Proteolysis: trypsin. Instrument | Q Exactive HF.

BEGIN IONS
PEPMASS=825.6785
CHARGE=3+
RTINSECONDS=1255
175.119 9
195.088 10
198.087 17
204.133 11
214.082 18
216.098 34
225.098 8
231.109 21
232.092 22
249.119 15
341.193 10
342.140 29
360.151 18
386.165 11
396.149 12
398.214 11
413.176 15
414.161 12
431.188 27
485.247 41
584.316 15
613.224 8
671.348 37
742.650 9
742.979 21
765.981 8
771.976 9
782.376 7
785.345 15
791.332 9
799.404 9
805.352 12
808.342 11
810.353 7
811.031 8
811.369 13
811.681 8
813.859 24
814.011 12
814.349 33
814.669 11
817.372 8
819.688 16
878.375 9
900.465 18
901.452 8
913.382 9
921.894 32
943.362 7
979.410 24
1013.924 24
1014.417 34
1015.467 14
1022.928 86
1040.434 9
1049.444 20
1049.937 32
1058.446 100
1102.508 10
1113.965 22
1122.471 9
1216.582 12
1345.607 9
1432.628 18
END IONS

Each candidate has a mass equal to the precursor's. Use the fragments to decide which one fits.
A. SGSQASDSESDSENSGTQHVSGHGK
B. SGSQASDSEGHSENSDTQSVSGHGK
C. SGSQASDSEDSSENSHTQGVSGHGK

B, i.e. SGSQASDSEGHSENSDTQSVSGHGK.

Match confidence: 0.99
Annotated peaks: int GH (195.088), int SQ-H2O (198.087), y2 (204.133), b3-H2O (214.082), int SQ (216.098), int HS (225.098), b3 (232.092), y3 (341.193), b4-H2O (342.140), b4 (360.151), y4 (398.214), b5-H2O (413.176), b5-NH3 (414.161), b5 (431.188), y5 (485.247), y6 (584.316), y7 (671.348), y8-NH3 (782.376), y15^2 (785.345), y8 (799.404), y16-NH3^2 (805.352), y16^2 (813.859), y17^2 (878.375), y9 (900.465), y18-NH3^2 (913.382), y18^2 (921.894), y19^2 (979.410), y20-H2O^2 (1013.924), y20-NH3^2 (1014.417), y10 (1015.467), y20^2 (1022.928), y21-H2O^2 (1049.444), y21-NH3^2 (1049.937), y21^2 (1058.446), y11 (1102.508), y22-NH3^2 (1113.965), y22^2 (1122.471), y13 (1345.607), y14 (1432.628)